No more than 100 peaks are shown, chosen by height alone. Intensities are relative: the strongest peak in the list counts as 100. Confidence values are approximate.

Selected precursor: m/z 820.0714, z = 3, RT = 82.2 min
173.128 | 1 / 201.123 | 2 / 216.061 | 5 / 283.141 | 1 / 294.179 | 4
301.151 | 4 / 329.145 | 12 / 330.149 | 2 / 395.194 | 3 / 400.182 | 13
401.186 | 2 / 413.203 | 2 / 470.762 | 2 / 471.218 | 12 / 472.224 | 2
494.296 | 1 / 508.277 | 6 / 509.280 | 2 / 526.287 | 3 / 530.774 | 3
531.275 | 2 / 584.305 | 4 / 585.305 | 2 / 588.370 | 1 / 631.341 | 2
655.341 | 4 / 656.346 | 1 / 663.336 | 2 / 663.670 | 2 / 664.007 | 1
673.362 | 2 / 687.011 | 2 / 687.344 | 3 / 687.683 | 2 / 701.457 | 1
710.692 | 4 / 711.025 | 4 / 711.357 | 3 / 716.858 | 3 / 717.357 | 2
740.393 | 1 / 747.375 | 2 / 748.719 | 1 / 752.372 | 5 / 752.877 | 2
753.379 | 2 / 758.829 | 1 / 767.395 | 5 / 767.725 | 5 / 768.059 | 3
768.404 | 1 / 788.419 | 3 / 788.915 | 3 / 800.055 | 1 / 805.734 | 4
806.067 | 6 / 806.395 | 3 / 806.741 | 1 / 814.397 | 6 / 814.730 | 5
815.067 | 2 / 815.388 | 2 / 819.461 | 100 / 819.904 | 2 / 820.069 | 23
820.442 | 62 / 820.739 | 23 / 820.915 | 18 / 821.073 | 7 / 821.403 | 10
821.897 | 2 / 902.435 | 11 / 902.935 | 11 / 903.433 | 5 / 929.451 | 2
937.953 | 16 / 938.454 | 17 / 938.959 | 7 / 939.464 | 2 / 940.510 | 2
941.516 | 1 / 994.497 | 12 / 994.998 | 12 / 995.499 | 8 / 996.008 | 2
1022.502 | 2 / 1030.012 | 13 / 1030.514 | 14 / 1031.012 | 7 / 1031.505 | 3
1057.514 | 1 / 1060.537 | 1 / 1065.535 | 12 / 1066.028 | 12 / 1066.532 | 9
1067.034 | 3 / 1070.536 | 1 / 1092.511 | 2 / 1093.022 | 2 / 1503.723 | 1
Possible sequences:
* [Carbamyl]-DGLAALAYHAGLSDSARDEVQQK: 0.99
Chemical formula: C103H164N32O38
Protein's organism: Homo sapiens
Precursor neutral mass: 2457.192 Da
Order not shown by the fragments: Y8-H9, G11-D14, S15-D18, E19-Q21, Q22-K23
Peak labels: LS-CO internal (173.128), LS internal (201.123), b2 (216.061), a3 (301.151), b3 (329.145), b3 M+1 (330.149), b4 (400.182), b4 M+1 (401.186), b5 (471.218), b5 M+1 (472.224), y9++ (530.774), y9++ M+1 (531.275), b6 (584.305), b6 M+1 (585.305), y5 (631.341), b7 (655.341), b7 M+1 (656.346), y20+++ (710.692), y20+++ M+1 (711.025), y20+++ M+2 (711.357), y13++ (716.858), y13++ M+1 (717.357), y14++ (752.372), y14++ M+1 (752.877), y14++ M+2 (753.379), y22+++ (767.395), y22+++ M+1 (767.725), y22+++ M+2 (768.059), prec-NH3+++ (814.397), prec-NH3+++ M+1 (814.730), prec-NH3+++ M+2 (815.067), prec+++ (820.069), y16++ (902.435), y16++ M+1 (902.935), y16++ M+2 (903.433), y17-NH3++ (929.451), y17++ (937.953), y17++ M+1 (938.454), y17++ M+2 (938.959), y17++ M+3 (939.464), y18++ (994.497), y18++ M+1 (994.998), y18++ M+2 (995.499), y18++ M+3 (996.008), y19++ (1030.012), y19++ M+1 (1030.514), y19++ M+2 (1031.012), y19++ M+3 (1031.505), y9 (1060.537), y20++ (1065.535), y20++ M+1 (1066.028), y20++ M+2 (1066.532), y20++ M+3 (1067.034), b21++ (1092.511), b21++ M+1 (1093.022), y14 (1503.723)

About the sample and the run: Derived from Homo sapiens. Recorded for this sample: strain: U2OS; treatment: hydroxyurea; time: 24 h; extract: His10-SUMO-2 conjugate purification (denaturing). The peptides result from digestion with trypsin. Fragmentation used: HCD.